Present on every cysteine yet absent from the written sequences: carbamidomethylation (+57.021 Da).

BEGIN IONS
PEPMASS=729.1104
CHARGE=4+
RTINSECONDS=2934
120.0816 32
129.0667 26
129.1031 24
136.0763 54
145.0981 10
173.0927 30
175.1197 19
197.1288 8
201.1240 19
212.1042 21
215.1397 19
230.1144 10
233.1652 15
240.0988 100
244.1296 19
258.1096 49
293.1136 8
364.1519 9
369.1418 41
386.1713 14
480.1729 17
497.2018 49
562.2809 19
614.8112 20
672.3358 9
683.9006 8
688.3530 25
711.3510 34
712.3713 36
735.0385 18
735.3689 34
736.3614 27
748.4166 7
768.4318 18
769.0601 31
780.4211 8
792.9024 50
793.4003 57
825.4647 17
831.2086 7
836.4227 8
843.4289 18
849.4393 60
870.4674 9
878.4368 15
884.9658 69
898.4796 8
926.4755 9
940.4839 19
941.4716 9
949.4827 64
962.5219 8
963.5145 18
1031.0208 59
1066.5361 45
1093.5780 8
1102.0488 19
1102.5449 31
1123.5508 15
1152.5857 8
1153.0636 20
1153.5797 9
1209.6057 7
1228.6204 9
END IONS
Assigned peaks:
  175.1197 y1 +R
  712.3713 y6
  825.4647 y7 +L
  962.5219 y8 +H
  1228.6204 y10 +HE
  614.8112 y10^2+
  672.3358 y11^2+ +D
  736.3614 y12^2+ +Q
  792.9024 y13^2+ +L
  849.4393 y14^2+ +L
  884.9658 y15^2+ +A
  949.4827 y16^2+ +E
  1031.0208 y17^2+ +Y
  1066.5361 y18^2+ +A
  711.3510 y18^3+
  1102.0488 y19^2+ +A
  735.0385 y19^3+
  1152.5857 y20^2+ +T
  240.0988 b2 +[Gln->pyro-Glu]-QQ
  369.1418 b3 +E
  497.2018 b4 +Q
  940.4839 y16-H2O^2+
  480.1729 b4-NH3
  212.1042 a2
  145.0981 internal TA-CO
  173.0927 internal TA
  197.1288 internal LT-H2O
  215.1397 internal LT
  230.1144 internal QE-CO
  244.1296 internal TAA
  258.1096 internal QE
  293.1136 internal YE
  364.1519 internal AYE
  386.1713 internal QEQ
  136.0763 immonium Y
  735.3689 y19^3+ iso1
  793.4003 y13^2+ iso1
  1102.5449 y19^2+ iso1
Putative peptide: [Gln->pyro-Glu]-QQEQLTAAYEALLQDHEHLGTLHER (very high)
Formula: C126H193N37O43
Calculated monoisotopic mass: 2912.4053 Da
Source protein: Protein Daple (CCDC88C, Q9P219)
Taxon: Homo sapiens
Stretches of unproven order: Q1-Q2, H16-E17, G20-E24

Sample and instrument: The sample comes from Homo sapiens. Proteins were subjected to digestion with trypsin. Fragmentation used: HCD.